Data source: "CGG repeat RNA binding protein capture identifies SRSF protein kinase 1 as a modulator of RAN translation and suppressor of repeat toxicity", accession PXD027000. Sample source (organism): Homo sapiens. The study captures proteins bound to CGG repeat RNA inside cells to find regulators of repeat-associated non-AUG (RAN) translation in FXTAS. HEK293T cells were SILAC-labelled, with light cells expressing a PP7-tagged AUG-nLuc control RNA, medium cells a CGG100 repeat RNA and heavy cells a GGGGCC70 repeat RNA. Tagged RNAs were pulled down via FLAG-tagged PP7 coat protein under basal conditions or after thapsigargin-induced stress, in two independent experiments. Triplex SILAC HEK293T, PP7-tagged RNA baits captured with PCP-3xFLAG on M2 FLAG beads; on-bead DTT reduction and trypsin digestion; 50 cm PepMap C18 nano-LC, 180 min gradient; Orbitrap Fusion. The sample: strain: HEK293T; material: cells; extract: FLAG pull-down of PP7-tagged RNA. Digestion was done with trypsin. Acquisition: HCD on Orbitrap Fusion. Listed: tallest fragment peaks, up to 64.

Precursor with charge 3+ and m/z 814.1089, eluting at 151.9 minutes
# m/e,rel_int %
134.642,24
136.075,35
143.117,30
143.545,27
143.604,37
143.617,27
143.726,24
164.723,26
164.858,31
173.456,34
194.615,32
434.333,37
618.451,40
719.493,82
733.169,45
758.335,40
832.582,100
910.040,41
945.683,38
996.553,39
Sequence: AVSGASAGDYSDAIETLLTAIAVIK[Label:2H(4)]
Certainty: 0.60
Annotation: y4 434.333; y6 618.451; y7 719.493; y8 832.582; y9 945.683; a2 143.117; imm. Y 136.075